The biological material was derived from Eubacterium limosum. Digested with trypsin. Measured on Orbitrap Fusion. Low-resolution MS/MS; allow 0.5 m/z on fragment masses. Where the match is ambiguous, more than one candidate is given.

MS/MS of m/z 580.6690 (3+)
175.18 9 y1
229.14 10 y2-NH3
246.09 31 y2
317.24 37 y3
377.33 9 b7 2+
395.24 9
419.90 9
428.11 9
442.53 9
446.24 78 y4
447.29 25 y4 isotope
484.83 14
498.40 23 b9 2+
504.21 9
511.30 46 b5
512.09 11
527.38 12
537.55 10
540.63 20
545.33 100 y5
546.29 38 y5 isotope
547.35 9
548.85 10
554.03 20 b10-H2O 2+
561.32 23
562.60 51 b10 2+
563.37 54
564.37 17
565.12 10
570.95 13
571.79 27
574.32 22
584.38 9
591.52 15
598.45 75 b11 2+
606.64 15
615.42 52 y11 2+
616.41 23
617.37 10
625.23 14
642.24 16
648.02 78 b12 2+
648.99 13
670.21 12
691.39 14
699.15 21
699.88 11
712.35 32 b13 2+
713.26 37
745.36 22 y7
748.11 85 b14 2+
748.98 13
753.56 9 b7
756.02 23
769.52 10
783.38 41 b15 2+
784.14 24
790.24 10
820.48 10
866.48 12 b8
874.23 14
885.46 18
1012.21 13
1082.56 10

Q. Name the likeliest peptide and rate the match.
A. KVIGIELIEEAVEAAR, confident, 99%

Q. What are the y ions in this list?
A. y1, y2, y3, y4, y5, y7 and y11.

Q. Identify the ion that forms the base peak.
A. The ion y5 gives the peak at m/z 545.33; it corresponds to the last 5 residues (VEAAR), charge 1+.

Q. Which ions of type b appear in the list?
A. b5, b7, b8, b9, b10, b11, b12, b13, b14 and b15.

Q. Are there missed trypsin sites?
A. It contains 1, located after K1.